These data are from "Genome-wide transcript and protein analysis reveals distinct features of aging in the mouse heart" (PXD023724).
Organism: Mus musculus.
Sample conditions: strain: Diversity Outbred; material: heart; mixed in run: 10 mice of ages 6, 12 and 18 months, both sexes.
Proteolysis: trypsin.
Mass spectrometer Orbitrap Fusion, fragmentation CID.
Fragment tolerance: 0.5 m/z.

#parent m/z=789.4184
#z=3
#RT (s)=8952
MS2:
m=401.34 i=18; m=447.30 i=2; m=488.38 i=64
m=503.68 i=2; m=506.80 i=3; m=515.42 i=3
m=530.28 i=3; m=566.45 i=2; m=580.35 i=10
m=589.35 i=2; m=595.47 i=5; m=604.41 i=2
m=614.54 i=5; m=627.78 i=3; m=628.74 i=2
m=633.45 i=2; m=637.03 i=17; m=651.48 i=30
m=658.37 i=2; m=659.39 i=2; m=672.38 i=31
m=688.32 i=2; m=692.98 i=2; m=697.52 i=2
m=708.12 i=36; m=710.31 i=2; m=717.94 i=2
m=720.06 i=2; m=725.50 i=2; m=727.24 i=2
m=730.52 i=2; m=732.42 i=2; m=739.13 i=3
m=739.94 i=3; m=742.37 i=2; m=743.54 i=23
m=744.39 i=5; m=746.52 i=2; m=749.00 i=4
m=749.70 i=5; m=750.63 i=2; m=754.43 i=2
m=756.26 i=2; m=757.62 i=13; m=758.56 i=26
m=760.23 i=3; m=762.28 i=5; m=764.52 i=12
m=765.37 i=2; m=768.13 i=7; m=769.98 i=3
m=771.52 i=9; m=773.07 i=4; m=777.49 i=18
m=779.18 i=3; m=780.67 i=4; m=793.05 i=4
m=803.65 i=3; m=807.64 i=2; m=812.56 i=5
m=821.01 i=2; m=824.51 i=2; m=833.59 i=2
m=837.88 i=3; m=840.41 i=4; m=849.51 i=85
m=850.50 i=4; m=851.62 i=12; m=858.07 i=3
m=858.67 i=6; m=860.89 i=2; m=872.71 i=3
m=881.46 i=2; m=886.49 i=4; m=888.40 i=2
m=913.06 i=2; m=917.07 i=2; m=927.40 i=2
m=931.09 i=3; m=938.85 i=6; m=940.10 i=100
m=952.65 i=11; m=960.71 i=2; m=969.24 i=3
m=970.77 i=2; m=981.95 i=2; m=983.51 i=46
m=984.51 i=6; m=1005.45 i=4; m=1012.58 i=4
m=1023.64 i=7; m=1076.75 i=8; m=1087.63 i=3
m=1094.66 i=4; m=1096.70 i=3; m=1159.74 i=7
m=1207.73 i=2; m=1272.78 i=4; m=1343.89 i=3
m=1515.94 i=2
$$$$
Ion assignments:
ion	m/z
y(3)	401.34
y(4)	488.38
y(5)	651.48
y(6)	764.52
y(7)	851.62
y(8)	952.65
y(9)	1023.64
y(10)	1094.66
y(11)	1207.73
y(11)^2	604.41
b(3)	515.42
b(4)	614.54
b(5)	743.54
b(8)	1012.58
b(9)	1159.74
b(9)^2	580.35
b(10)	1272.78
b(10)^2	637.03
b(11)	1343.89
b(11)^2	672.38
b(12)^2	708.12
b(13)	1515.94
b(13)^2	758.56
b(15)^2	858.67
b(16)^2	940.10
b(17)^2	983.51
b(19)^2	1096.70
y(5)-H2O	633.45
y(7)-H2O	833.59
b(15)-H2O^2	849.51
b(5) isotope	744.39
y(6) isotope	765.37
First choice: [TMT6plex]-VSVVEPGN[Deamidated]FIAATSLYSPER 0.90
Modified residues: a TMT 6/10/11-plex tag on the N-terminus and deamidation on N8
Precursor error: -1.5 ppm
Cleavages seen: 14 of 19
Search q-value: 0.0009
Taxon: Mus musculus
Precursor neutral mass: 2365.233 Da
Stretches of unproven order: V1-V3, P6-N8, P18-E19